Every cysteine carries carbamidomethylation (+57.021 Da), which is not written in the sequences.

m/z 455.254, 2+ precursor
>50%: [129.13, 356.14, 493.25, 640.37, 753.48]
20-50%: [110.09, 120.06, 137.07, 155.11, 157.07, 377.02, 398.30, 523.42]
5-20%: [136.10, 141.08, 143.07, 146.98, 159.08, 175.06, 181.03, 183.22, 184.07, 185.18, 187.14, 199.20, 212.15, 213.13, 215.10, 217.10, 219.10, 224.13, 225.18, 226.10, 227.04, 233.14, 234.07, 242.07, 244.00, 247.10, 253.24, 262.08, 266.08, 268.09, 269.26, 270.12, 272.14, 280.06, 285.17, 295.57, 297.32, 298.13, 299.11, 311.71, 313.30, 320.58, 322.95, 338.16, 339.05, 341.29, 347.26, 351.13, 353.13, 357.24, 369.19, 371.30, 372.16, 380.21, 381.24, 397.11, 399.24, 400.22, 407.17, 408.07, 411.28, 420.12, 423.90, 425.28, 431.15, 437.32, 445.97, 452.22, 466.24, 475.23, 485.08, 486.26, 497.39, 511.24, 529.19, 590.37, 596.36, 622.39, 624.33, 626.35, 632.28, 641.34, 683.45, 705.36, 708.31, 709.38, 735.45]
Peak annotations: y1 +K[Label:13C(6)15N(2)] 155.11 | y2 +G 212.15 | y3 +G 269.26 | y4 +S 356.14 | y5 +H 493.25 | y6 +F 640.37 | y7 +L 753.48 | y7^2+ 377.02 | b2 +GV 157.07 | y1-H2O 137.07 | y6-H2O^2+ 311.71 | y7-H2O 735.45 | a2 129.13 | immonium H 110.09 | immonium F 120.06 | y4 isotope 357.24
Best hit: GVLFHSGGK[Label:13C(6)15N(2)]
Probability correct: 99%
Modified residues: a heavy SILAC label on K9
Calculated mass: 908.4959 Da
Protein match: Platelet-activating factor acetylhydrolase IB subunit beta (PAFAH1B1, P43034)
Taxon: Homo sapiens
Observed mass: 908.493 Da

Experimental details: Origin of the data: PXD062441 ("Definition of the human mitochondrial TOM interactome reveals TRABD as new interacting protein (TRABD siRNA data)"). The specimen is from Homo sapiens. Sample details: strain: HEK293 Flp-In T-REx; material: whole cell lysate; medium: SILAC DMEM high glucose with 10% dialyzed FBS; time: 72 h after siRNA transfection; silac mix: TRABD siRNA versus non-targeting siRNA. Digested with trypsin. Instrument used: Orbitrap Ascend. Fragmentation used: HCD. Low-resolution MS/MS; allow 0.5 m/z on fragment masses.